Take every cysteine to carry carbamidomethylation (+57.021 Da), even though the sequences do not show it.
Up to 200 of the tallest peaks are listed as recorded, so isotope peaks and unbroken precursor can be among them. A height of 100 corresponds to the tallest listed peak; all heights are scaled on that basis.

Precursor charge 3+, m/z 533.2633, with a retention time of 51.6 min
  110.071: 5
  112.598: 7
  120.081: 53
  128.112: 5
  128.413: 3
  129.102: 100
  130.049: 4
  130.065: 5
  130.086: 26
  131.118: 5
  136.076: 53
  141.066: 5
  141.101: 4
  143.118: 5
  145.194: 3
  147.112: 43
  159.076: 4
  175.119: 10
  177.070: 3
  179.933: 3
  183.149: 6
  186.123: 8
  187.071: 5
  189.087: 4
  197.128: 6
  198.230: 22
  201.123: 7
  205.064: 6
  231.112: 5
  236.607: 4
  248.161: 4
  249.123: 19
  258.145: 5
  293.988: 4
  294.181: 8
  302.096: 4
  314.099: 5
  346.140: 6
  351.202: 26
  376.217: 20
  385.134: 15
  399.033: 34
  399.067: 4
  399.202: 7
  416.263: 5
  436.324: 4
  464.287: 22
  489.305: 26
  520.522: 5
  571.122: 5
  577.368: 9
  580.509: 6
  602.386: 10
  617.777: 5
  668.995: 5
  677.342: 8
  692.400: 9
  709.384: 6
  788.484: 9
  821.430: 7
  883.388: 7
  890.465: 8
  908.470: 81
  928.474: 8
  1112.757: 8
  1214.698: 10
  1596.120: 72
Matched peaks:
120.08 imm. F
129.10 y1-H2O
130.09 y1-NH3
141.07 b2-CH4SO
147.11 y1
177.07 a2
205.06 b2
294.18 y2
302.10 int. GED
351.20 y3
385.13 b4-CH4SO
464.29 y4
577.37 y5
692.40 y6
821.43 y7
890.47 y8-H2O
908.47 y8
Call: M(+15.99)GEDLKSEDILGFK (0.99)
Modified residues: oxidation on M1
Mass error: -1.5 ppm
Explained intensity: 47%
Precursor neutral mass: 1596.768 Da
Order taken from the database: M1-G2, E3-K6

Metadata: Taxon: Schistosoma mansoni. The sample: material: esophageal fragment of adult worm; time: adult, 45 days after mouse infection. The digesting enzyme was trypsin. Tandem mass spectra were obtained on Q Exactive HF.